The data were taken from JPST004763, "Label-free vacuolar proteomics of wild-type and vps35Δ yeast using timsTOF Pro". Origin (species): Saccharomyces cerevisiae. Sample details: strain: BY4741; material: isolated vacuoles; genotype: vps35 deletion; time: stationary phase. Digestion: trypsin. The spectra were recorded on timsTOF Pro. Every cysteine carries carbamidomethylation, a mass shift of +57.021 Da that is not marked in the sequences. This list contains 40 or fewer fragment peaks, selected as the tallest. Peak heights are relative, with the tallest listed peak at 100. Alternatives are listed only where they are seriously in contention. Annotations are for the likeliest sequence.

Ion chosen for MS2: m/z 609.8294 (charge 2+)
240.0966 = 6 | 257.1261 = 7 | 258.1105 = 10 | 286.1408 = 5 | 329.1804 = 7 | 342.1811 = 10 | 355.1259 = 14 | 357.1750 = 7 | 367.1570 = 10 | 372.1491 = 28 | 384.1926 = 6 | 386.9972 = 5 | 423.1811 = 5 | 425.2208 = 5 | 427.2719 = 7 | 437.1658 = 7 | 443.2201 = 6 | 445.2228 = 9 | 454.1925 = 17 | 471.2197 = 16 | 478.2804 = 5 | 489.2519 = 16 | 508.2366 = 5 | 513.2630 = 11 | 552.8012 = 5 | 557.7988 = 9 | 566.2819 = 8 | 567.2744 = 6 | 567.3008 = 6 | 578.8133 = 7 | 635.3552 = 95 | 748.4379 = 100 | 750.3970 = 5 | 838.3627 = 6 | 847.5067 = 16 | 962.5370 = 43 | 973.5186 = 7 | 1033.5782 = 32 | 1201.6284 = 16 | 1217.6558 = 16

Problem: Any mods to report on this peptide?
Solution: No, nothing to report.

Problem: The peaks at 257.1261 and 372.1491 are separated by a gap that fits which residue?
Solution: Measured gap 115.0230 versus residue mass 115.0269: a match to aspartate (D).

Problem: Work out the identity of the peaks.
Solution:
* 240.0966 = b3-NH3
* 257.1261 = b3
* 286.1408 = int(ADV)
* 342.1811 = int(PLM)
* 355.1259 = b4-NH3
* 357.1750 = int(AADV)
* 372.1491 = b4
* 425.2208 = y3
* 443.2201 = a5
* 454.1925 = b5-NH3
* 471.2197 = b5
* 489.2519 = int(PLMF)
* 552.8012 = y10++
* 567.2744 = b6-NH3
* 635.3552 = y5
* 748.4379 = y6
* 847.5067 = y7
* 962.5370 = y8
* 1033.5782 = y9

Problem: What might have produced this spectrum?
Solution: NAADVLPLMFK
Confidence: 99%

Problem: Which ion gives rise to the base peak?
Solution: Assignment for m/z 748.4379: y6, i.e. the last 6 residues (LPLMFK), charge 1+.

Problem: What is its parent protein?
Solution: Mannan polymerase I complex VAN1 subunit (VAN1, P23642), residues 201 to 211.

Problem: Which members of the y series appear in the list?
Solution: y3, y5, y6, y7, y8, y9 and y10.